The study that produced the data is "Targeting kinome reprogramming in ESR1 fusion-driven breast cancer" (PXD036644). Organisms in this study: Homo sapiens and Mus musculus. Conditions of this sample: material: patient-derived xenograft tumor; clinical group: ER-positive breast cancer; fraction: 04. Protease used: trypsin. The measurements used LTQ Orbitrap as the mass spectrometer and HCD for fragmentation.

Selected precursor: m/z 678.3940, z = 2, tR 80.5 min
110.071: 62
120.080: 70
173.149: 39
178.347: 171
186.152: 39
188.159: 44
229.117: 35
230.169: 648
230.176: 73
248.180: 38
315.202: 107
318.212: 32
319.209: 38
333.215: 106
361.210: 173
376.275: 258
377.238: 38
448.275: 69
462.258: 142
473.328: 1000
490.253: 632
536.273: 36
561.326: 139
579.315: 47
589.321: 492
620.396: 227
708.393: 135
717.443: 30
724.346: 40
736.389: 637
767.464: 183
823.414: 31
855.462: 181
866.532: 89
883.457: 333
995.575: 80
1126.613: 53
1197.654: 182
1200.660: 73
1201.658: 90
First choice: (+229.16)-MEVFFPK(+229.16)
Estimated probability: 0.99
Modified residues: a TMT 6/10/11-plex tag on the N-terminus and a TMT 6/10/11-plex tag on K7
Precursor mass error: +0.7 ppm
Matched intensity: 81%
Bond coverage: 6 of 6
Stretches of unproven order: none
Fragment matches:
473.328 → y2
230.169 → whole tag
736.389 → b4
490.253 → b2
589.321 → b3
883.457 → b5
376.275 → y1
620.396 → y3
767.464 → y4
855.462 → a5
361.210 → b1
462.258 → a2
561.326 → a3
708.393 → a4
333.215 → a1
866.532 → y5
995.575 → y6
120.080 → imm(F)
229.117 → int. EV